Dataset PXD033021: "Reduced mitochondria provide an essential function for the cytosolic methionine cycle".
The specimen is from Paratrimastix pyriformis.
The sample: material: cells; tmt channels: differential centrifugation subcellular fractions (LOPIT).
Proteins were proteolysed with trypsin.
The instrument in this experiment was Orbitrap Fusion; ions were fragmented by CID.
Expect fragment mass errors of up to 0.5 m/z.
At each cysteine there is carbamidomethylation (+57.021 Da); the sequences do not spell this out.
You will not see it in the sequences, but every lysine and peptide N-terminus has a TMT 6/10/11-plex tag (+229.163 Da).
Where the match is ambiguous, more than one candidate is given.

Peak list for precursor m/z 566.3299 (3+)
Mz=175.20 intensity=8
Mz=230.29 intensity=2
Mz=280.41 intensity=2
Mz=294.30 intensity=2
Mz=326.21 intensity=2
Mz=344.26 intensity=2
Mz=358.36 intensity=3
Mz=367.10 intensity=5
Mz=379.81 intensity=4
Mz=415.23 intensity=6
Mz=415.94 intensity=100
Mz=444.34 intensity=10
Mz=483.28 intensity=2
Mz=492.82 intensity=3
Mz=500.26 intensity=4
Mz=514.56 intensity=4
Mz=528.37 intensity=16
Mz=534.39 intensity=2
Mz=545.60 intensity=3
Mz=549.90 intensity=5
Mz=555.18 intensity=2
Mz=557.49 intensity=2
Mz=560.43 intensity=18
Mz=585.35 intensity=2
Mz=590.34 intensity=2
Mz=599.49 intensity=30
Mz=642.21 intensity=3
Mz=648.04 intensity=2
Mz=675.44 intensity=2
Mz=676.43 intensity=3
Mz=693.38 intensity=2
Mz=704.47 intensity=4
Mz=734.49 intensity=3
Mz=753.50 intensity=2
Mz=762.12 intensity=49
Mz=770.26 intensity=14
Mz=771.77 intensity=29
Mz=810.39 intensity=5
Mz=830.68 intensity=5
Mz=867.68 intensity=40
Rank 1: KQDGPAAAPLDR (prob. 0.99)
Mods: only the fixed ones; Elemental formula: C68[13C]8H127N19[15N]2O22; Theoretical neutral mass: 1695.9674 Da; Error: +0.3 ppm; Intensity explained: 74%; Backbone bonds with an ion: 9 of 11; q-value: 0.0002; Precursor neutral mass: 1695.968 Da
Peak identities:
175.20 → y1+
294.30 → b1++
358.36 → b2++
415.94 → b3++
444.34 → b4++
492.82 → b5++
500.26 → y4+
528.37 → b6++
560.43 → prec-H2O+++
599.49 → b8++
642.21 → y6+
704.47 → b10++
762.12 → b11++
810.39 → y8+
830.68 → b3+
867.68 → y9+